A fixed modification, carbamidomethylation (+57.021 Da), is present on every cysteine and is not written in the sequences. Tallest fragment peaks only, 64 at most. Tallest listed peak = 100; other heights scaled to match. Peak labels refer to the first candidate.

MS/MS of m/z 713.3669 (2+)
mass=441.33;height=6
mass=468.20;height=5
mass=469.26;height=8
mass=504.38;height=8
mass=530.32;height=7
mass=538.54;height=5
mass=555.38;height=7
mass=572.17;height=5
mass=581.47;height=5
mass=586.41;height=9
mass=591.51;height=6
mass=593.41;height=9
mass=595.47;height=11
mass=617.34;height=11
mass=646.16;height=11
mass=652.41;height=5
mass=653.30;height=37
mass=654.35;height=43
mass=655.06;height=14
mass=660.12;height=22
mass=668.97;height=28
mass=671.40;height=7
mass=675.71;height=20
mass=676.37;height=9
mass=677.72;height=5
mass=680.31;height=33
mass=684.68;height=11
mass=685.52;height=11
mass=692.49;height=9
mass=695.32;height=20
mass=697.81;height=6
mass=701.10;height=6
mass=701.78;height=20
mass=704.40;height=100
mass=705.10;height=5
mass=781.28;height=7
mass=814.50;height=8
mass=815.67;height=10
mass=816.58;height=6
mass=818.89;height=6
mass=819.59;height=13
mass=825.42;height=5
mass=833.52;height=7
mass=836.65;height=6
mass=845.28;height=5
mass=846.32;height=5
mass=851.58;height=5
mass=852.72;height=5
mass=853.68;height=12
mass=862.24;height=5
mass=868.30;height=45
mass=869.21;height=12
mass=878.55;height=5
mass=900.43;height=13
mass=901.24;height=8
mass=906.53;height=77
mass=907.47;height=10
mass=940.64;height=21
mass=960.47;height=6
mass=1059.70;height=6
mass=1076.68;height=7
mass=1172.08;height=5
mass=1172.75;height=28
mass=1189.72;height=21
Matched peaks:
| m/z | ion |
|---|---|
| 593.41 | y5 |
| 853.68 | y7 +FI |
| 940.64 | y8 +S |
| 833.52 | b7 |
| 1076.68 | b9 +DK |
| 1189.72 | b10 +L |
| 595.47 | b10²⁺ |
| 668.97 | b11²⁺ +F |
| 468.20 | b4-H2O |
| 469.26 | b4-NH3 |
| 555.38 | b5-H2O |
| 1059.70 | b9-NH3 |
| 1172.75 | b10-NH3 |
| 704.40 | parent-H2O²⁺ |
Rank 1: QEDISFIDKLFA
Confidence: confident, 99%
Mods: none | Elemental formula: C66H100N14O21 | Theoretical neutral mass: 1424.7187 Da | Share of listed intensity explained: 30% | Cleavages seen: 6 of 11 | Protein: Aldo-keto reductase IolS (iolS, P46336) | Residues: 299-310 | Species: Bacillus subtilis | Neutral mass: 1424.719 Da | Cleavage: one end was not made by the enzyme | Residues whose order the peaks leave open: Q1-I4, F6-I7, D8-K9

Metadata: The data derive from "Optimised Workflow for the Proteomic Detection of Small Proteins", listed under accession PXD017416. The material is from Bacillus subtilis subsp. subtilis str. 168. The protease used was trypsin. MS2 fragmentation method: CID. Fragment m/z values are accurate only to about 0.5.